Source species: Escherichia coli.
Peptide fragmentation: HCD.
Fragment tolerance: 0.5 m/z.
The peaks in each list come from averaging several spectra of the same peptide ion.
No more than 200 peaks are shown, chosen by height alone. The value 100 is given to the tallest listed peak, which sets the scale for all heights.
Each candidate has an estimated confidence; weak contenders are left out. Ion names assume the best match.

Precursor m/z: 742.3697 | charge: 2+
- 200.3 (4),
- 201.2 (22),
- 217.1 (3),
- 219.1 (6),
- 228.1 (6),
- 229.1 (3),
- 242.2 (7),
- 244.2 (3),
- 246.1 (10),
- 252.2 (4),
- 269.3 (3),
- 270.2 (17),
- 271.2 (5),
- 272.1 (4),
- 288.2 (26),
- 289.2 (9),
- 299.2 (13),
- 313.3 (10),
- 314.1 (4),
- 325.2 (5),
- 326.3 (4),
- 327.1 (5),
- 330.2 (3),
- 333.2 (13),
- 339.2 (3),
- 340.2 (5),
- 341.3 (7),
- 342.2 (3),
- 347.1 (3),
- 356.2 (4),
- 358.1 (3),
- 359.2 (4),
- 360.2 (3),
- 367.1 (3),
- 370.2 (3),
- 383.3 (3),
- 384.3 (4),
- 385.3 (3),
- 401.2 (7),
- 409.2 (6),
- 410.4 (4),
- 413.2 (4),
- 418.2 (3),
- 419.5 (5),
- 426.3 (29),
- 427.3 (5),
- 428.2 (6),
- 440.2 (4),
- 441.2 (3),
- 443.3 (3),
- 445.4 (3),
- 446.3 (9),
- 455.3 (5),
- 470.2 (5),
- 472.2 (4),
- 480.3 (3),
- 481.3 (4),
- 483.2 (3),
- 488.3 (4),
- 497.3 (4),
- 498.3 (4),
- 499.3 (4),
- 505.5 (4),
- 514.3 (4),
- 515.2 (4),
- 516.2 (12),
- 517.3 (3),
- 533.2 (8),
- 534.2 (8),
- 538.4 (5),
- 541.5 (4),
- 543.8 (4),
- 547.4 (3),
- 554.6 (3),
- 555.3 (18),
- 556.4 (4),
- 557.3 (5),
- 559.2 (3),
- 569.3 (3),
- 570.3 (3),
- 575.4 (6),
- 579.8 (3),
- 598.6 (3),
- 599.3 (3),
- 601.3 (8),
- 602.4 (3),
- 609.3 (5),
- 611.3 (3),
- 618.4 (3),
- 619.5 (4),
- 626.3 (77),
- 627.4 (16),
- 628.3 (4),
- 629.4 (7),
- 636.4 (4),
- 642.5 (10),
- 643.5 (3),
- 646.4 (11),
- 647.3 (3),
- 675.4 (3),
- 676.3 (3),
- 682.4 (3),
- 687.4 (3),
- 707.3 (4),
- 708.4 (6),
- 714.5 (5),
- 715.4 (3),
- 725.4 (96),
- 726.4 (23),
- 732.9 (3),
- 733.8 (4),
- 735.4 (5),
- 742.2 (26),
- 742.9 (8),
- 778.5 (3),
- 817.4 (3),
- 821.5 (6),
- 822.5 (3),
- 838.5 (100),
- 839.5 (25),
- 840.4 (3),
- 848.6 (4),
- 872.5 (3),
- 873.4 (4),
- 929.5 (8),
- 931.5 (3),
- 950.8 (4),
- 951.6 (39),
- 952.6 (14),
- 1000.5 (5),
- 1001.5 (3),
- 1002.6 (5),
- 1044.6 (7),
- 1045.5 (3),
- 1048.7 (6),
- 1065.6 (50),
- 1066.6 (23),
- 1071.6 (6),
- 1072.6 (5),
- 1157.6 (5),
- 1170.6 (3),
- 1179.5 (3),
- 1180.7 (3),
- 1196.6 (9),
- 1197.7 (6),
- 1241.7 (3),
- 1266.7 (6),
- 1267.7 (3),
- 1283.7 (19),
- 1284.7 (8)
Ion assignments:
289.2: y2
426.3: y3
555.3: y4
626.3: y5
725.4: y6
838.5: y7
951.6: y8
1065.6: y9
1196.6: y10
1283.7: y11
642.5: y11++
201.2: b2
288.2: b3
533.2: b5
646.4: b6
929.5: b9
609.3: y5-NH3
708.4: y6-NH3
1266.7: y11-NH3
270.2: b3-H2O
401.2: b4-H2O
515.2: b5-H2O
516.2: b5-NH3
427.3: y3 13C
517.3: b5-NH3 13C
556.4: y4 13C
627.4: y5 13C
647.3: b6 13C
726.4: y6 13C
839.5: y7 13C
952.6: y8 13C
1066.6: y9 13C
1197.7: y10 13C
1267.7: y11-NH3 13C
1284.7: y11 13C
Possible sequences:
1. AESMNLLVAEHNR (confidence 99%)
Modified residues: none
Explained intensity: 58%
Source protein: O-antigen ligase (waaL, P27243)
Taxon: Escherichia coli